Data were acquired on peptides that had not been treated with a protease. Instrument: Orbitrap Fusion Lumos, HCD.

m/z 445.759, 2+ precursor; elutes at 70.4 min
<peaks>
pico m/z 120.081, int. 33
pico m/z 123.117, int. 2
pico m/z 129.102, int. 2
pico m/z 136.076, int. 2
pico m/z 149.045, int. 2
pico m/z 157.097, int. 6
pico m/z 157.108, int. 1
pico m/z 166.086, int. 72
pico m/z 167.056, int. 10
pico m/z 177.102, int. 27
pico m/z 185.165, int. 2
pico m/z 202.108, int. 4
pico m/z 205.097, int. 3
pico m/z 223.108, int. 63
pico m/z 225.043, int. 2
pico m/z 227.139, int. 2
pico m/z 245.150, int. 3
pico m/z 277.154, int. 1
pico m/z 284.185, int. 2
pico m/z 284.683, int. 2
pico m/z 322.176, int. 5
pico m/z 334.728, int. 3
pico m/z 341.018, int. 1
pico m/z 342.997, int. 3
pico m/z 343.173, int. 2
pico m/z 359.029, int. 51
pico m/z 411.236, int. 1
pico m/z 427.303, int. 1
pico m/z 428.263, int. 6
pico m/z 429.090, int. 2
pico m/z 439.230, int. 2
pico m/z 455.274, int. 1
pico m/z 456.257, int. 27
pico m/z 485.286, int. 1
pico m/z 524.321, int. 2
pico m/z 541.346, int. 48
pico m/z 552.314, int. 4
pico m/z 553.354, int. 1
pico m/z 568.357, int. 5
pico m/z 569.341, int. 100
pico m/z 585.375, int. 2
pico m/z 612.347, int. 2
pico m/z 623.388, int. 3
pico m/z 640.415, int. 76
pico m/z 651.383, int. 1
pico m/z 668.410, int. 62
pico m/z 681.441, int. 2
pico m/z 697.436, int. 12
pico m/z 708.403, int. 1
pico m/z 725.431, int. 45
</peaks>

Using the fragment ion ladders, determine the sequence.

The precursor has m/z 445.759 and charge 2+, which gives a neutral mass of 889.503 Da.

Starting from water plus a proton (19.018), the y series reads from the C-terminus:
y1 166.086: +147.068 = F
y2 223.108: +57.022 = G
y3 322.176: +99.068 = V
Step from the last y ion to MH+: 568.33 = an open gap

b ladder as read from the N-terminus, with a proton (1.007) as the base:
b ion 343.173: +342.166 = possibly R + W (order not shown)
b ion 456.257: +113.084 = L/I
b ion 569.341: +113.084 = L/I
b ion 668.410: +99.069 = V
b ion 725.431: +57.021 = G
Spacing between the final b ion and MH+ minus water: 147.07 = F

Reading, N- to C-terminus: [342.166]LLVGF (unresolved stretches are given as masses). L = Leu or Ile.

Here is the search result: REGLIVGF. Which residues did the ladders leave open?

342.166: REG, 342.165 by calculation
The whole peptide comes to 889.502 Da, against 889.503 measured.

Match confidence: 99%
Fragment assignments: immonium F at 120.081; internal VG-CO at 129.102; internal VG at 157.097; y(1) at 166.086; y(2)-H2O at 205.097; y(2) at 223.108; y(3) at 322.176; b(3) at 343.173; a(4) at 428.263; b(4)-NH3 at 439.230; b(4) at 456.257; a(5) at 541.346; b(5)-NH3 at 552.314; b(5) at 569.341; a(6) at 640.415; b(6)-NH3 at 651.383; b(6) at 668.410; a(7) at 697.436; b(7)-NH3 at 708.403; b(7) at 725.431